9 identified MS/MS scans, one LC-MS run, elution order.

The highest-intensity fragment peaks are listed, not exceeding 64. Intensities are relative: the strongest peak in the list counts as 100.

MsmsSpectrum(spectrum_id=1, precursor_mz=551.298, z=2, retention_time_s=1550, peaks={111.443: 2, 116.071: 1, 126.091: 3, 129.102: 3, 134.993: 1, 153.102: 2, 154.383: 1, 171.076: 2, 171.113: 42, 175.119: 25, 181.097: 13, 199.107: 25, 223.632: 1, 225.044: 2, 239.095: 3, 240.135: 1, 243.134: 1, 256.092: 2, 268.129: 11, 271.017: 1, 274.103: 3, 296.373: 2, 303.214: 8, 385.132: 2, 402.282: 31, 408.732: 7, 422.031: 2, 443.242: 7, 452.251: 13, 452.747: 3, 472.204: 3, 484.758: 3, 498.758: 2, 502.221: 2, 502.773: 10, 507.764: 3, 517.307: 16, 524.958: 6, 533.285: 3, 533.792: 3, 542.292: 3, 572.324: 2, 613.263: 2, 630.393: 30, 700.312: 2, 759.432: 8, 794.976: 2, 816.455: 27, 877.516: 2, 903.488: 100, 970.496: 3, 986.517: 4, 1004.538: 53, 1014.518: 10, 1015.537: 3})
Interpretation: PTSGELDVKR
Reliability: very strong
Other contenders: nothing close
Molecular formula: C46H80N14O17
Identified fragments: y1 +R at 175.119, y2 +K at 303.214, y3 +V at 402.282, y4 +D at 517.307, y5 +L at 630.393, y6 +E at 759.432, y7 +G at 816.455, y7 2+ at 408.732, y8 +S at 903.488, y8 2+ at 452.251, y9 +T at 1004.538, y9 2+ at 502.773, b2 +PT at 199.107, b5 +SGE at 472.204, b7 +LD at 700.312, y8-H2O 2+ at 443.242, y9-H2O at 986.517, b2-H2O at 181.097, b3-H2O at 268.129, a2 at 171.113, parent-H2O 2+ at 542.292, int. EL at 243.134, int. SGE-H2O at 256.092, int. SGE at 274.103

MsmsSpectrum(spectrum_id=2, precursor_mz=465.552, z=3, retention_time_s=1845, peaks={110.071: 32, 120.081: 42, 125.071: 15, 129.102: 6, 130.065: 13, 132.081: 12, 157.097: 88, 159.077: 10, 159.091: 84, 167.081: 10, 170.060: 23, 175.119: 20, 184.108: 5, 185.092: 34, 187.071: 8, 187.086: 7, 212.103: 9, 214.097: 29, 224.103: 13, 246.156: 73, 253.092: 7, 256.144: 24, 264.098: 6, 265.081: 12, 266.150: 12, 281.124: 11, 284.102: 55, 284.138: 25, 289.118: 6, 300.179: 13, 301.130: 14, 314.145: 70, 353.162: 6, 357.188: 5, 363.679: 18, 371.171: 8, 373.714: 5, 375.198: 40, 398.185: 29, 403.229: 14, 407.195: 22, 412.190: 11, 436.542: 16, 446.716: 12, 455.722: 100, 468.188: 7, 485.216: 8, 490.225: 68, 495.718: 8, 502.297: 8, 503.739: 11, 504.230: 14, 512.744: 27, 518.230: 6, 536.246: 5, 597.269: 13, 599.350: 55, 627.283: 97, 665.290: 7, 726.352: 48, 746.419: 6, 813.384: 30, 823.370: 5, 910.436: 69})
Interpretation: SPWNPSVHDEAR
Reliability: very strong
Other contenders: nothing close
Molecular formula: C60H87N19O20
Identified fragments: y1 +R at 175.119, y2 +A at 246.156, y3 +E at 375.198, y4 +D at 490.225, y5 +H at 627.283, y5 2+ at 314.145, y6 +V at 726.352, y6 2+ at 363.679, y7 +S at 813.384, y7 2+ at 407.195, y8 +P at 910.436, y8 2+ at 455.722, y9 2+ +N at 512.744, y11 3+ +PW at 436.542, b2 +SP at 185.092, b3 +W at 371.171, b4 +N at 485.216, y3-H2O at 357.188, y8-H2O 2+ at 446.716, y9-H2O 2+ at 503.739, y9-NH3 2+ at 504.230, y10-NH3 2+ at 597.269, b2-H2O at 167.081, b3-H2O at 353.162, b4-NH3 at 468.188, a2 at 157.097, int. NP-CO at 184.108, int. NP at 212.103, int. HD at 253.092, int. PW-CO at 256.144, int. PW at 284.138, int. WN at 301.130, int. PWN at 398.185, int. PSVHD at 536.246, int. PSVHDE at 665.290, immonium H at 110.071, immonium W at 159.091

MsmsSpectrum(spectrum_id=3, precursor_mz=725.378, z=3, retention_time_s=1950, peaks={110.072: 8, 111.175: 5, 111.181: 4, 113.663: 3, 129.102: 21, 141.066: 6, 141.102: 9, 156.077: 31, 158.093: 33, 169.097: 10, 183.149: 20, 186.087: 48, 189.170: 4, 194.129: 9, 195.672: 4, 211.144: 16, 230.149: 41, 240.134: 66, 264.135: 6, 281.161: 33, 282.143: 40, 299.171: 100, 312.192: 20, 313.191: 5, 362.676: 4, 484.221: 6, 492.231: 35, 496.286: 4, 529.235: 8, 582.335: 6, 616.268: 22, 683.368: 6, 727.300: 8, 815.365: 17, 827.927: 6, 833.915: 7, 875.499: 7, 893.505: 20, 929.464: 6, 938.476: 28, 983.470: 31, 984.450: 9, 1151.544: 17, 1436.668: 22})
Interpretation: NALPITKPTSPAPAAQSTNGTH
Reliability: strong
Other contenders: nothing close
Molecular formula: C93H152N28O32
Identified fragments: y1 +H at 156.077, y5 at 529.235, y6 +S at 616.268, y8 +AQ at 815.365, y10 2+ +PA at 492.231, y12 +PA at 1151.544, y15 +PTS at 1436.668, y19 2+ at 938.476, b2 +NA at 186.087, b3 +L at 299.171, y7-NH3 at 727.300, b3-H2O at 281.161, b3-NH3 at 282.143, a2 at 158.093, int. PA-CO at 141.102, int. PA at 169.097, int. LP-CO at 183.149, int. LP at 211.144, int. TK at 230.149, int. APA at 240.134, int. PIT at 312.192, immonium H at 110.072

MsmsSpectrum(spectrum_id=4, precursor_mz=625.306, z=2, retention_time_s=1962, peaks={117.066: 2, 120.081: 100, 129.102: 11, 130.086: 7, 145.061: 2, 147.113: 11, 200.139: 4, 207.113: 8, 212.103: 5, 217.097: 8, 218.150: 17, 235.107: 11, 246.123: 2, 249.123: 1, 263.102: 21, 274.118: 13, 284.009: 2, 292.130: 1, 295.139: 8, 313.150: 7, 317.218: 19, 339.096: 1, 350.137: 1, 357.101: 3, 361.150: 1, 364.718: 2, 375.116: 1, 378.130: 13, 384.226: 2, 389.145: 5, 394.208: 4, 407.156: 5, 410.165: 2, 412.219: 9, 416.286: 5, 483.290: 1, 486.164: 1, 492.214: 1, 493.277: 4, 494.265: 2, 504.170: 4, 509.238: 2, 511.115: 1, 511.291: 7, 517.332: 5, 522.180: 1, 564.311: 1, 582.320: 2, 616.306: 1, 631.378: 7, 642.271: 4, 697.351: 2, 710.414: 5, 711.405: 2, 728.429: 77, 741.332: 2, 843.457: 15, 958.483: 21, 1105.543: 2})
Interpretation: GSFDDPNTVVAK
Reliability: very strong
Other contenders: nothing close
Molecular formula: C54H84N14O20
Identified fragments: y1 +K at 147.113, y2 +A at 218.150, y3 +V at 317.218, y4 +V at 416.286, y5 +T at 517.332, y6 +N at 631.378, y7 +P at 728.429, y7 2+ at 364.718, y8 +D at 843.457, y9 +D at 958.483, y10 +F at 1105.543, b2 +GS at 145.061, b3 +F at 292.130, b4 +D at 407.156, b5 +D at 522.180, y1-H2O at 129.102, y1-NH3 at 130.086, y2-H2O at 200.139, y7-H2O at 710.414, y7-NH3 at 711.405, b3-H2O at 274.118, b4-H2O at 389.145, b5-H2O at 504.170, a2 at 117.066, parent-H2O 2+ at 616.306, int. SF-CO at 207.113, int. PN at 212.103, int. SF-H2O at 217.097, int. SF at 235.107, int. FD at 263.102, int. PNT-H2O at 295.139, int. PNT at 313.150, int. SFD at 350.137, int. FDD at 378.130, int. PNTV at 412.219, int. PNTVV at 511.291, int. PNTVVA at 582.320, immonium F at 120.081

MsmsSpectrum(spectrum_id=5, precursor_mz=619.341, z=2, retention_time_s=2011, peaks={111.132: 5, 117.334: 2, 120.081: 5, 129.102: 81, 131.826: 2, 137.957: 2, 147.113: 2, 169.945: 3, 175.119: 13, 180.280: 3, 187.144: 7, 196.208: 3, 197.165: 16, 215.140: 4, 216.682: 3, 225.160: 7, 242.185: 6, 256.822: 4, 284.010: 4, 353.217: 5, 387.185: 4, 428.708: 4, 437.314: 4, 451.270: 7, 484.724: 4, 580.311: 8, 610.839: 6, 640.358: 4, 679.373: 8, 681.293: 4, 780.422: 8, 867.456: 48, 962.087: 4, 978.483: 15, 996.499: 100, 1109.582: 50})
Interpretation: KLESTVEIYR
Reliability: very strong
Other contenders: nothing close
Molecular formula: C55H92N14O18
Identified fragments: y1 +R at 175.119, y3 +IY at 451.270, y4 +E at 580.311, y5 +V at 679.373, y6 +T at 780.422, y7 +S at 867.456, y8 +E at 996.499, y9 +L at 1109.582, b2 +KL at 242.185, y8-H2O at 978.483, b2-NH3 at 225.160, b3-H2O at 353.217, b6-H2O at 640.358, parent-NH3 2+ at 610.839

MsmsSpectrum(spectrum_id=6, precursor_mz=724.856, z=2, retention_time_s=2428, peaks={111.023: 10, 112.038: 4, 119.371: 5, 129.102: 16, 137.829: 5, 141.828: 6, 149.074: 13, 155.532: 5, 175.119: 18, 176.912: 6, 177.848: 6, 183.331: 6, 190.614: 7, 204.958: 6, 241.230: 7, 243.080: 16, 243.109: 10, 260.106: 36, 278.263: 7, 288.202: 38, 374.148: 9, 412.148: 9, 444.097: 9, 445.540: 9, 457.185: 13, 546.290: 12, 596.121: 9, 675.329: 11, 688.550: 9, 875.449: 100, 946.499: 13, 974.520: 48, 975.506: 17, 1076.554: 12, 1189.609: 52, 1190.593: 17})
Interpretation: MQNTVSLEEELR
Reliability: very strong
Other contenders: nothing close
Molecular formula: C59H101N17O23S
Identified fragments: y1 +R at 175.119, y2 +L at 288.202, y4 +EE at 546.290, y5 +E at 675.329, y7 +SL at 875.449, y8 +V at 974.520, y10 +NT at 1189.609, b2 +MQ at 260.106, b3 +N at 374.148, b2-NH3 at 243.080, b4-H2O at 457.185, int. QN at 243.109

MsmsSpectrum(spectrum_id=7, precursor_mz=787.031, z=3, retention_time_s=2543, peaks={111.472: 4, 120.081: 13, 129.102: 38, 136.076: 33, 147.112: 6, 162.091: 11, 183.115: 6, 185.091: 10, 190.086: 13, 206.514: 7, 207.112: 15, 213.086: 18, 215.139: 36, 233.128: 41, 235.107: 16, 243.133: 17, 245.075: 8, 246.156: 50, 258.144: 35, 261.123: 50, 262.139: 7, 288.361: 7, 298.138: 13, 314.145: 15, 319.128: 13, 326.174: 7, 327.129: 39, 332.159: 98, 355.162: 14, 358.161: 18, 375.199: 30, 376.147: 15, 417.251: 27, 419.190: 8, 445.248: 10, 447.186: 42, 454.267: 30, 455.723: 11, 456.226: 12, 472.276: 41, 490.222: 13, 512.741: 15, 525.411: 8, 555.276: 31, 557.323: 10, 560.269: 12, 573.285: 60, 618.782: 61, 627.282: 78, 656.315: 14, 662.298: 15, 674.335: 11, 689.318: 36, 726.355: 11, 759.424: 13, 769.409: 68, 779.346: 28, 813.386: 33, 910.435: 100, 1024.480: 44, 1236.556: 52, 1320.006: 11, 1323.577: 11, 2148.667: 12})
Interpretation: [Acetyl]-EDPYAISFSPWNPSVHDEAR
Reliability: strong
Other contenders: nothing close
Molecular formula: C106H147N27O35
Identified fragments: y2 +AR at 246.156, y3 +E at 375.199, y4 +D at 490.222, y5 +H at 627.282, y5 2+ at 314.145, y6 +V at 726.355, y7 +S at 813.386, y8 +P at 910.435, y8 2+ at 455.723, y9 +N at 1024.480, y9 2+ at 512.741, y6-NH3 2+ at 355.162, y12-NH3 2+ at 689.318, int. PYA at 332.159, int. DPY at 376.147, int. SFSP at 419.190, int. DPYA at 447.186, immonium F at 120.081, immonium Y at 136.076, y8 2+ isotope at 456.226

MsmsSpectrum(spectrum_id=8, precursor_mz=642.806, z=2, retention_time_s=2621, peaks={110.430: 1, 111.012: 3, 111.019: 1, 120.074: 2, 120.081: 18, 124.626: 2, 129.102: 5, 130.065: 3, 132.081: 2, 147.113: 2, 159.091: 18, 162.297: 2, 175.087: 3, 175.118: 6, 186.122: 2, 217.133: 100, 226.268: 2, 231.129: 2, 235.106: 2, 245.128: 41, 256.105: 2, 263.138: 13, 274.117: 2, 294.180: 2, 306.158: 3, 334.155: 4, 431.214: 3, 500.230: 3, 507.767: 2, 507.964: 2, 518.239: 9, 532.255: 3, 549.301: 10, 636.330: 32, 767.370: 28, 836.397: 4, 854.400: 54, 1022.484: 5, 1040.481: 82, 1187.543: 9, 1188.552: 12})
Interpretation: PFWSMSTSSVR
Reliability: very strong
Other contenders: nothing close
Molecular formula: C57H85N15O17S
Identified fragments: y1 +R at 175.118, y5 at 549.301, y6 +S at 636.330, y7 +M at 767.370, y8 +S at 854.400, y9 +W at 1040.481, y10 +F at 1187.543, b2 +PF at 245.128, b4 +WS at 518.239, y8-H2O at 836.397, b4-H2O at 500.230, a2 at 217.133, int. WS-H2O at 256.105, int. WS at 274.117, int. FW-CO at 306.158, int. FW at 334.155, immonium F at 120.081, immonium W at 159.091, y10 isotope at 1188.552

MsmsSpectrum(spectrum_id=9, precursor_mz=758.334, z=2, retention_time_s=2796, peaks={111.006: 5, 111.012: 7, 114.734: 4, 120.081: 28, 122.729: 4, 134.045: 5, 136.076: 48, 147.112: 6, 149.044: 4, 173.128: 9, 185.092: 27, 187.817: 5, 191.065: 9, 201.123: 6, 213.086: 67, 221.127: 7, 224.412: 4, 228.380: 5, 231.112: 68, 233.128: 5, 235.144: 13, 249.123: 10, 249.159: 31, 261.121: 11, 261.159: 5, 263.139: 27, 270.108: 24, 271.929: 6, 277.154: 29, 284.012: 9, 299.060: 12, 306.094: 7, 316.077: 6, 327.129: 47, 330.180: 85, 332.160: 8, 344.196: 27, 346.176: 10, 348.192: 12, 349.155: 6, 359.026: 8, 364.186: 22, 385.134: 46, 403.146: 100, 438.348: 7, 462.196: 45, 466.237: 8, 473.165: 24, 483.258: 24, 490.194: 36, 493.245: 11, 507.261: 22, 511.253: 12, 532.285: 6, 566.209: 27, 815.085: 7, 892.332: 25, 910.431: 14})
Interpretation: FTVYIPDNYPDGD
Reliability: very strong
Other contenders: nothing close
Molecular formula: C70H94N14O24
Identified fragments: y1 +D at 134.045, y2 +G at 191.065, y3 +D at 306.094, y4 +P at 403.146, y5 +Y at 566.209, y8 +PDN at 892.332, b2 +FT at 249.123, b3 +V at 348.192, b4 +Y at 511.253, y4-H2O at 385.134, b2-H2O at 231.112, b3-H2O at 330.180, b4-H2O at 493.245, a2 at 221.127, a4 at 483.258, int. TV-CO at 173.128, int. PD-CO at 185.092, int. TV at 201.123, int. PD at 213.086, int. YP-CO at 233.128, int. VY-CO at 235.144, int. YI-CO at 249.159, int. YP at 261.121, int. VY at 263.139, int. PDG at 270.108, int. YI at 277.154, int. PDN at 327.129, int. TVY-H2O at 346.176, int. TVY at 364.186, int. PDNY at 490.194, immonium F at 120.081, immonium Y at 136.076

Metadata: The specimen is from Homo sapiens. Acquired with HCD fragmentation.